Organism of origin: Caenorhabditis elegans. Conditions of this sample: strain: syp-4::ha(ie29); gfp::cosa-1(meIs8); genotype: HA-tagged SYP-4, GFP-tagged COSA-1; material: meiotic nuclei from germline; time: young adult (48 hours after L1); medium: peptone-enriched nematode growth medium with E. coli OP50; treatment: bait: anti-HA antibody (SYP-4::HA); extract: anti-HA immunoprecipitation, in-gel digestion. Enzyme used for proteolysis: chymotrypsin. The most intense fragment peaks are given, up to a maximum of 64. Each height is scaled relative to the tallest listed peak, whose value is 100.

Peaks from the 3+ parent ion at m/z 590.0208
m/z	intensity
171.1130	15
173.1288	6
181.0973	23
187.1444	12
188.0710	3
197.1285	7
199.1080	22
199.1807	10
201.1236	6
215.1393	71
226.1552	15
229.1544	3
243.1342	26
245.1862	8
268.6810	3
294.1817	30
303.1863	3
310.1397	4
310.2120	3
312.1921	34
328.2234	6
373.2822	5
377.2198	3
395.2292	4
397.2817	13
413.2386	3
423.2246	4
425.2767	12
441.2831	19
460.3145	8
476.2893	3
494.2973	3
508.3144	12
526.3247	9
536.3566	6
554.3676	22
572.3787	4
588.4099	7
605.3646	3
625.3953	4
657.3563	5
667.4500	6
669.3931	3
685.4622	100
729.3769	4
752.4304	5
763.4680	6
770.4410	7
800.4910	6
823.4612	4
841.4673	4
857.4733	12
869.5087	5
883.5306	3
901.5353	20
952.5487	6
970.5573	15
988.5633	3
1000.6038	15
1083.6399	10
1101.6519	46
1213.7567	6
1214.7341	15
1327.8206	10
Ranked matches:
- IEPTLITVTDPKSKLL	99%
Modified residues: none; Monoisotopic mass: 1767.0394 Da; Precursor error: +0.7 ppm; Bond coverage: 12 of 15; Protein match: Multifunctional fusion protein (alh-6, G5EC31); Residues: 429-444; Order taken from the database: I1-E2, P3-T4
Fragment ions:
171.11  internal PT-CO
173.13  internal TV-CO
181.10  internal PT-H2O
187.14  y3++
199.11  internal PT
201.12  internal TV
215.14  a2
226.16  internal PK
243.13  b2
245.19  y2
310.21  internal TLI-H2O
312.19  a3
328.22  internal TLI
373.28  y3
423.22  b4-H2O
425.28  internal PTLI
441.28  internal PKSK
460.31  y4
526.32  internal PTLIT
554.37  internal PKSKL
588.41  y5
625.40  internal PTLITV
667.45  y6-H2O
685.46  y6
763.47  y14++
800.49  y7
883.53  y8-H2O
901.54  y8
1000.60  y9
1083.64  y10-H2O
1101.65  y10
1214.73  y11
1327.82  y12